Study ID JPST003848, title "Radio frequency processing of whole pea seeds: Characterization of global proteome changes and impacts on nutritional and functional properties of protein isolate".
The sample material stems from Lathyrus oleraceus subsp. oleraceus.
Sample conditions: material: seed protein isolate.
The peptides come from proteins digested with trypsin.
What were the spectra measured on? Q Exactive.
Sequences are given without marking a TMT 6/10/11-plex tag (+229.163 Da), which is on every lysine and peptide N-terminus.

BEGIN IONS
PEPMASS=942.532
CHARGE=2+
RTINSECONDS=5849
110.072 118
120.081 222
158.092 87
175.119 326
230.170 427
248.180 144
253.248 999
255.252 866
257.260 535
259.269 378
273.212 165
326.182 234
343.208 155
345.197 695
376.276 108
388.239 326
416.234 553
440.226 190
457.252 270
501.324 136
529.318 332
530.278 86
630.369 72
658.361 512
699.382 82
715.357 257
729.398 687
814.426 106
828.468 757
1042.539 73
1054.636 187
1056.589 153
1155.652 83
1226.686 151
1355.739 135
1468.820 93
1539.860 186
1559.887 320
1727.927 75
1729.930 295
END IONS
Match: DAIEAVLLMIENPAR (prob. 0.99)
Modified residues: only the fixed ones
Formula: C80[13C]4H143N20[15N]O25S
Calculated monoisotopic mass: 1883.0389 Da
Explained intensity: 59%
Bonds covered: 11 of 14
Protein match: UDP-glucuronate decarboxylase (KIW84_074518, A0A9D4VSL6)
Position in protein: 268-282
Protein's organism: Pisum sativum
Observed mass: 1883.049 Da
Order not fixed by the main ion series: I10-E11, P13-A14
Peak annotations: 158.092 [y1-17], 175.119 [y1], 230.170 [tag ion], 326.182 [y3-17], 343.208 [y3], 345.197 [b1], 388.239 [a2], 416.234 [b2], 440.226 [y4-17], 457.252 [y4], 501.324 [a3], 529.318 [b3], 630.369 [a4], 658.361 [b4], 699.382 [y6], 729.398 [b5], 828.468 [b6], 1054.636 [b8], 1056.589 [y9], 1155.652 [y10], 1226.686 [y11], 1355.739 [y12], 1468.820 [y13], 1539.860 [y14]